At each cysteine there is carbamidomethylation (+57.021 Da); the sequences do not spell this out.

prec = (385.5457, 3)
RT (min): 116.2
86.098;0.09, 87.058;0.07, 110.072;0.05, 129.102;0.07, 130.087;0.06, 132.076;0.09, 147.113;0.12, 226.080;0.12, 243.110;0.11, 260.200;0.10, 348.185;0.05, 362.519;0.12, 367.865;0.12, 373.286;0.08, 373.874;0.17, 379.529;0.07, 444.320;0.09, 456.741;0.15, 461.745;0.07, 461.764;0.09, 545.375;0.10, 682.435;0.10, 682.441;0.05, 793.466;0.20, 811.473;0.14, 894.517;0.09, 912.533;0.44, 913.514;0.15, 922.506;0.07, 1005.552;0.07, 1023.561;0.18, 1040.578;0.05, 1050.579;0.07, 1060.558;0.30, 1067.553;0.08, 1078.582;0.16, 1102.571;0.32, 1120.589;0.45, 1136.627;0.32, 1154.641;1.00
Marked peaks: y_1 147.113; y_2 260.200; y_3 373.286; y_4 444.320; y_5 545.375; y_6 682.435; y_7 811.473; y_8 912.533; y_9 1040.578; b_2 243.110; y_1-H2O 129.102; y_1-NH3 130.087; y_7-H2O 793.466; y_8-H2O 894.517; y_9-NH3 1023.561; b_2-NH3 226.080; a_1 87.058; precursor 1154.641; immonium L/I 86.098; immonium H 110.072
Putative IDs: {"NQTEHTALLK": 0.99}
Mods: none
Calculated mass: 1153.6091 Da
Bonds covered: 9 of 9
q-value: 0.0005
Residues the ladder does not order: none

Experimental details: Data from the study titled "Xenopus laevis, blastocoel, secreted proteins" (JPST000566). Source species: Xenopus laevis. The protease used was trypsin.